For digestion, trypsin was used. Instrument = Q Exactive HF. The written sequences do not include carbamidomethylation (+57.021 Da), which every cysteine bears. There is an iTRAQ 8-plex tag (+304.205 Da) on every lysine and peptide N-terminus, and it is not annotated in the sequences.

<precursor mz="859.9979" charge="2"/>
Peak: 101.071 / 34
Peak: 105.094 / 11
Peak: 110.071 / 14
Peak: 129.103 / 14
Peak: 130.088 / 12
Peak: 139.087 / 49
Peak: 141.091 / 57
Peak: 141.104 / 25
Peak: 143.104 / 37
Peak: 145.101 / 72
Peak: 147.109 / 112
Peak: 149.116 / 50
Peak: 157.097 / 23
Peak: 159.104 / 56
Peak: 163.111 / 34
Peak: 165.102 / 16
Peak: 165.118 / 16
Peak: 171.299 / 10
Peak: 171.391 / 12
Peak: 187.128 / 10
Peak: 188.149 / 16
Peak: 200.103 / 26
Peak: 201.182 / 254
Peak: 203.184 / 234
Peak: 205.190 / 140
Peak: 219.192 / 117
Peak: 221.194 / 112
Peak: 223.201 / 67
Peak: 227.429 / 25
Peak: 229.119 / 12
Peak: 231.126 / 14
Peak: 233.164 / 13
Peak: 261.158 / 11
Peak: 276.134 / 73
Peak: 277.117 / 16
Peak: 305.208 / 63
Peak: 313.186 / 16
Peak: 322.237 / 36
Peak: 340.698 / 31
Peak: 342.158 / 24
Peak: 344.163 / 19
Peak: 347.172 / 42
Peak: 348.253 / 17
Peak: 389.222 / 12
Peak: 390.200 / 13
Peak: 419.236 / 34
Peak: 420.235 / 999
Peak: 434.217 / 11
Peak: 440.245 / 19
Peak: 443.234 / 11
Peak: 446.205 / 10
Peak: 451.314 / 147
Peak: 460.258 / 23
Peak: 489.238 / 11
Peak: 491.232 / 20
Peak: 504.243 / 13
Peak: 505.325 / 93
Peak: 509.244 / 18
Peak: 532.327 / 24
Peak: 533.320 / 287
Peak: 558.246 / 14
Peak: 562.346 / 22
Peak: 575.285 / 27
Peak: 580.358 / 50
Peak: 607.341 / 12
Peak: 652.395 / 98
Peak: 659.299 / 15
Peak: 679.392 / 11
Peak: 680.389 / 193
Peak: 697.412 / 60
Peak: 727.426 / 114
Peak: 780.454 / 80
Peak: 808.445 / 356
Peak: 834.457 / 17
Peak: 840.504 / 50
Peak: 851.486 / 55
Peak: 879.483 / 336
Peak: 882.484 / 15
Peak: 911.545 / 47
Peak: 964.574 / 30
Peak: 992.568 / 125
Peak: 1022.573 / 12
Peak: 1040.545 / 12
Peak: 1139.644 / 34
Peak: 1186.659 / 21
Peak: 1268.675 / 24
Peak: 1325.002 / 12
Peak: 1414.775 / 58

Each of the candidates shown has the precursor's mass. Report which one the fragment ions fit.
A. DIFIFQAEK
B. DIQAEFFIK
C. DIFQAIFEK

Candidate C. Matching the b and y ions to the spectrum gives 8 for A, 5 for B and 14 for C.

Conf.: 99%
Peak identities:
- 451.314: y1
- 580.358: y2
- 727.426: y3
- 840.504: y4
- 911.545: y5
- 1186.659: y7
- 420.235: b1
- 533.320: b2
- 680.389: b3
- 808.445: b4
- 879.483: b5
- 992.568: b6
- 1139.644: b7
- 1268.675: b8
- 562.346: y2-H2O
- 1022.573: y6-NH3
- 505.325: a2
- 652.395: a3
- 780.454: a4
- 964.574: a6
- 851.486: p-NH3^2
- 200.103: internal-QA
- 233.164: internal-IF-CO
- 261.158: internal-IF
- 276.134: internal-FQ
- 277.117: internal-FE
- 313.186: internal-QAI
- 347.172: internal-FQA
- 390.200: internal-IFE
- 101.071: imm(Q)